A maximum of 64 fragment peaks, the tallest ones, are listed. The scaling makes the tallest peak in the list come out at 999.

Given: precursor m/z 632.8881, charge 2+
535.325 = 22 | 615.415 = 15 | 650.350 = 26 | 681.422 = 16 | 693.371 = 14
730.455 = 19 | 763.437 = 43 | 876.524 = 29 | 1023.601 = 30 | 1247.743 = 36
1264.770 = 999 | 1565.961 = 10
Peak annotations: 535.325 = y5 | 615.415 = b5 | 650.350 = y6 | 730.455 = b6 | 763.437 = y7 | 876.524 = y8 | 1023.601 = y9 | 1264.770 = precursor
Sequences that fit: {"KLFLIDFGLAK": "90%"}
Chemical formula: C63H101N13O14 | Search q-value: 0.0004 | Residues whose order the peaks leave open: K1-L2, F7-K11

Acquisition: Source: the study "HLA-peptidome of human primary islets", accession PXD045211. The sample was prepared from Homo sapiens. Sample conditions: material: pancreatic islets; clinical group: non-diabetic donor; treatment: none (untreated); extract: HLA class I-bound peptides (W6/32 immunoprecipitation). A protease was not used on the sample before the peptides were measured. Instrument of acquisition: timsTOF SCP.